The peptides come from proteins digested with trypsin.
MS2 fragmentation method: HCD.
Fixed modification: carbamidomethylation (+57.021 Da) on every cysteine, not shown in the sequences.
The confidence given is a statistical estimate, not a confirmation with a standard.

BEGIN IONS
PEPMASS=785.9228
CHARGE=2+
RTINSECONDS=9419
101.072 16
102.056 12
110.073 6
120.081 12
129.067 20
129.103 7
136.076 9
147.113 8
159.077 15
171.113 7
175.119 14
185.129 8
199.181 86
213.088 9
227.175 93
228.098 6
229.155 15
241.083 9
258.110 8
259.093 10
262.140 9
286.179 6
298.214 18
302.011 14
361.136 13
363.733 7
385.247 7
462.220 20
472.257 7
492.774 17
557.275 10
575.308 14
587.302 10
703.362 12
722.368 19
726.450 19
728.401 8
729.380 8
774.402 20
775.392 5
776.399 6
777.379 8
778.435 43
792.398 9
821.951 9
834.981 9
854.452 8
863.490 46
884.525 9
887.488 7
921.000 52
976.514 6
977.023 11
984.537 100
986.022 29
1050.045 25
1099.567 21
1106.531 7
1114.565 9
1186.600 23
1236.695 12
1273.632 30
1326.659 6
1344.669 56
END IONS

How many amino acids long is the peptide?
Residues: 15.

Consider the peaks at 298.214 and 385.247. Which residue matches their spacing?
The spacing of 87.033 matches serine (S), whose residue mass is 87.032.

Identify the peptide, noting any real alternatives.
LLASSDPLAQIAEDK - 99%

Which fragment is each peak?
101.072: immonium Q | 102.056: immonium E | 129.103: y1-H2O | 147.113: y1 | 159.077: AS internal | 185.129: LA internal | 199.181: a2 | 213.088: DP internal | 227.175: b2 | 262.140: y2 | 298.214: b3 | 361.136: ASSD internal | 385.247: b4 | 462.220: y4 | 492.774: y9++ | 575.308: y5 | 587.302: b6 | 703.362: y6 | 729.380: y14++ | 774.402: y7 | 887.488: y8 | 984.537: y9 | 1099.567: y10 | 1186.600: y11 | 1273.632: y12 | 1326.659: y13-H2O | 1344.669: y13

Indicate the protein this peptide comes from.
Mannose-6-phosphate isomerase (MPI, P34949), residues 30 to 44.

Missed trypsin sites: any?
Zero.